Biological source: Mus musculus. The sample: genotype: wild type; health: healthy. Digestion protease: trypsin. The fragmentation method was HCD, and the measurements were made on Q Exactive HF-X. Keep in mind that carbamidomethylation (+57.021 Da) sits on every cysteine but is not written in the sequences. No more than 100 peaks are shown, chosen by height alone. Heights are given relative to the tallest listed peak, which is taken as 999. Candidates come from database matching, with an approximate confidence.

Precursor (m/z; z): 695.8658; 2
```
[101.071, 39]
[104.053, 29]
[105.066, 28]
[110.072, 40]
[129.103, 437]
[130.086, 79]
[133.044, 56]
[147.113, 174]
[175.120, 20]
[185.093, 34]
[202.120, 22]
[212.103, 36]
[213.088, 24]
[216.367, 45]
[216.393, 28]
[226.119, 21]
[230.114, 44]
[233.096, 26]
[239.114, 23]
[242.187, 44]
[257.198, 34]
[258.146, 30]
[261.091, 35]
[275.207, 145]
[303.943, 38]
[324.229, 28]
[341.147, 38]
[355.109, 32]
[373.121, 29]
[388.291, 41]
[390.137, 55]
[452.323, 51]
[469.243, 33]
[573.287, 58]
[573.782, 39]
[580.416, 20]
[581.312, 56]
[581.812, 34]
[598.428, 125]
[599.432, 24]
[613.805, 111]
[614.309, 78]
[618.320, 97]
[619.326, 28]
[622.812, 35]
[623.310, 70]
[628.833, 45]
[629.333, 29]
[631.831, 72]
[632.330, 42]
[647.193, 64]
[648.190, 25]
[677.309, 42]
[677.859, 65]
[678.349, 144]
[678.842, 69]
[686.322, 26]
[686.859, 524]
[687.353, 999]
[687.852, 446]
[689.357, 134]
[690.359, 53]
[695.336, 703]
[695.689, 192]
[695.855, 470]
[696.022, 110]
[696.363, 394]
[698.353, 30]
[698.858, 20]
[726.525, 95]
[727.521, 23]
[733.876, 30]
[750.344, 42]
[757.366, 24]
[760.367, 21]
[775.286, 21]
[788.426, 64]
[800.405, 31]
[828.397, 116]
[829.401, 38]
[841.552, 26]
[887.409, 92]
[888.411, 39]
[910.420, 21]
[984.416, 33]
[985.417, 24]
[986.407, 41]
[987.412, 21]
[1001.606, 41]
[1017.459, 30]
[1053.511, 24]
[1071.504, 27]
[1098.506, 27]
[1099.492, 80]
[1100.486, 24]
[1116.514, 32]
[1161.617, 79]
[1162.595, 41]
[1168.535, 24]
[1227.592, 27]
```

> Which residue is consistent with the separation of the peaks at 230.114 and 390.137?
Taking the difference yields 160.023, in agreement with cysteine (C) with carbamidomethylation, residue mass 160.031.

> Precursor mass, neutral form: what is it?
It is 1389.717 Da, since (m/z − 1.00728) × 2 gives that value.

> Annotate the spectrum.
147.113 [y1 +K]; 275.207 [y2 +K]; 388.291 [y3 +L]; 598.428 [y5 +PL]; 726.525 [y6 +K]; 841.552 [y7 +D]; 1161.617 [y9 +CC]; 581.312 [y9++]; 631.831 [y10++ +T]; 230.114 [b2 +QT]; 390.137 [b3 +C]; 1116.514 [b9]; 622.812 [b10++ +K]; 129.103 [y1-H2O]; 130.086 [y1-NH3]; 257.198 [y2-H2O]; 623.310 [y10-NH3++]; 212.103 [b2-H2O]; 213.088 [b2-NH3]; 373.121 [b3-NH3]; 647.193 [b5-H2O]; 775.286 [b6-H2O]; 986.407 [b8-NH3]; 1098.506 [b9-H2O]; 1099.492 [b9-NH3]; 1227.592 [b10-NH3]; 613.805 [b10-H2O++]; 101.071 [a1]; 202.120 [a2]; 686.859 [precursor-H2O++]; 687.353 [precursor-NH3++]; 242.187 [int LK]; 324.229 [int PLL]; 452.323 [int KPLL]; 133.044 [imm. C(cam)]; 581.812 [y9++ isotope]; 599.432 [y5 isotope]; 614.309 [b10-H2O++ isotope]; 632.330 [y10++ isotope]; 648.190 [b5-H2O isotope]; 687.852 [precursor-NH3++ isotope]; 987.412 [b8-NH3 isotope]

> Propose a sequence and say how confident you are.
- QTCCDKPLLKK	99%

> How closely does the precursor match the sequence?
The mass error is +4.5 ppm, as the calculated m/z is 695.8627.